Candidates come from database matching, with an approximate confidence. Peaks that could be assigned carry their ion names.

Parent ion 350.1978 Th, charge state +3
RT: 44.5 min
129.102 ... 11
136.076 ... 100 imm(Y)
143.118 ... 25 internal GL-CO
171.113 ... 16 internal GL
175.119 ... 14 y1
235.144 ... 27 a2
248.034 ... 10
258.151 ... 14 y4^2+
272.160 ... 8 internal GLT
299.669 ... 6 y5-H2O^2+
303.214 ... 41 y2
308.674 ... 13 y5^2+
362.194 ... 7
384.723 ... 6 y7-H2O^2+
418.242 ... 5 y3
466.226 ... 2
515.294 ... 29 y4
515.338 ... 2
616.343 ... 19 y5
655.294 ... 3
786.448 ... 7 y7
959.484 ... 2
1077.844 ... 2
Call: YVGLTPDKR (prob. 0.99)
Calculated monoisotopic mass: 1047.5713 Da
Explained intensity: 89%
Backbone bonds with an ion: 6 of 8
Protein's organism: Homo sapiens
Order taken from the database: Y1-V2, G3-L4

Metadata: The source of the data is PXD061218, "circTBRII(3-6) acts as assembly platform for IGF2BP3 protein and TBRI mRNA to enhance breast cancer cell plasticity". The sample material stems from Homo sapiens. Conditions of this sample: strain: MDA-MB-231; material: cell lysate; extract: RNA pull-down with biotinylated antisense probe, on-bead tryptic digest. The protease here was trypsin. Instrument and fragmentation method: Orbitrap Exploris 480, HCD.